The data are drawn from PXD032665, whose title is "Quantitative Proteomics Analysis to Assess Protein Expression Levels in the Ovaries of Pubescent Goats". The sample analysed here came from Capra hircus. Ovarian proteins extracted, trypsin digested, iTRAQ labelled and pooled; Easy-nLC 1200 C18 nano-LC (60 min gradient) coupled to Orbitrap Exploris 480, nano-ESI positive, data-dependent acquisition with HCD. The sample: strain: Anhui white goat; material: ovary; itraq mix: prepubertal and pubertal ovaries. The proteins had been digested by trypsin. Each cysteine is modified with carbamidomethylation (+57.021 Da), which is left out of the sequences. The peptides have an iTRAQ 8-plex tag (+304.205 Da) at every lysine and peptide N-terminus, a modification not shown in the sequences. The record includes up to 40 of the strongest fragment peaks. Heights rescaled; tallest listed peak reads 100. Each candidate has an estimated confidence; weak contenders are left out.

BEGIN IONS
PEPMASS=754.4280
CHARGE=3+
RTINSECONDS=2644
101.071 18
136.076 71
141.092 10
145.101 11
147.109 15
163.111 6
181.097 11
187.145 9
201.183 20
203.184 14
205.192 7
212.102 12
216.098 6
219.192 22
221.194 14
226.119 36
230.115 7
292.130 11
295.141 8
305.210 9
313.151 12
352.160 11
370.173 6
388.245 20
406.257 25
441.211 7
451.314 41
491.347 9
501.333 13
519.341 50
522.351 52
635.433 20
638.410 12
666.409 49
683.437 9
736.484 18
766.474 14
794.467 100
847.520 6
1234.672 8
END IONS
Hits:
1. TLFQPQSGAYQTLAK (confident, 99%)
Molecular formula: C89[13C]14H165N25[15N]2O29
Calculated mass: 2260.2677 Da
Explained intensity: 73%
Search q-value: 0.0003
Order not fixed by the main ion series: P5-A9, Y10-Q11
Peaks accounted for: 451.314 is y1, 522.351 is y2, 635.433 is y3, 736.484 is y4, 406.257 is b1, 519.341 is b2, 666.409 is b3, 794.467 is b4, 1234.672 is b9, 847.520 is y5-NH3, 501.333 is b2-H2O, 491.347 is a2, 638.410 is a3, 766.474 is a4, 216.098 is int QS, 226.119 is int QP, 292.130 is int YQ, 313.151 is int PQS, 101.071 is Q immonium, 136.076 is Y immonium, 305.210 is intact tag